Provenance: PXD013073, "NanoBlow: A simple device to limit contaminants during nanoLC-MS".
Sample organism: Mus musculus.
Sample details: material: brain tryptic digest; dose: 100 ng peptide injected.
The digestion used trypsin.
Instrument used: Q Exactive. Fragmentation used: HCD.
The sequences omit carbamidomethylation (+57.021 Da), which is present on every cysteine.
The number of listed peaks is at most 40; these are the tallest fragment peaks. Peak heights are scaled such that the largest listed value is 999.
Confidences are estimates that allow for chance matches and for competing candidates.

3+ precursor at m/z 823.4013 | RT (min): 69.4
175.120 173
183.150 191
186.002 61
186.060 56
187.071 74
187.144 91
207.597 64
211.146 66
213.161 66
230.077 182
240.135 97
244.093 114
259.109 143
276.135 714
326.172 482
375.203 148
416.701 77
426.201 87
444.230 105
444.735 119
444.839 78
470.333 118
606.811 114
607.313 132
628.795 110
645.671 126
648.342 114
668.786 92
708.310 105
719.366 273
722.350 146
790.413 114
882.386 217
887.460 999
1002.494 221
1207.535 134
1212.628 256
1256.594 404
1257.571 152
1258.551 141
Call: FQVPTAHSEMQPLDPAAASISDR (90%)
Mods: none
Elemental formula: C106H166N30O36S
Bonds covered: 9 of 22
Source protein: 2310028H24Rik protein (Fam219a, A2ANP1)
Position in protein: 8-30
Taxon: Mus musculus
Fragment matches: y1 = 175.120 | int PL-CO = 183.150 | int PL = 211.146 | int PAA = 240.135 | b2-NH3 = 259.109 | b2 = 276.135 | int PLD = 326.172 | b3 = 375.203 | b8-NH3^2 = 426.201 | y9^2 = 444.230 | y9^2 iso1 = 444.735 | y12^2 = 606.811 | y12^2 iso1 = 607.313 | b11^2 = 628.795 | y6 = 648.342 | y7 = 719.366 | y8 = 790.413 | y9 = 887.460 | y10 = 1002.494 | y12 = 1212.628 | b11 = 1256.594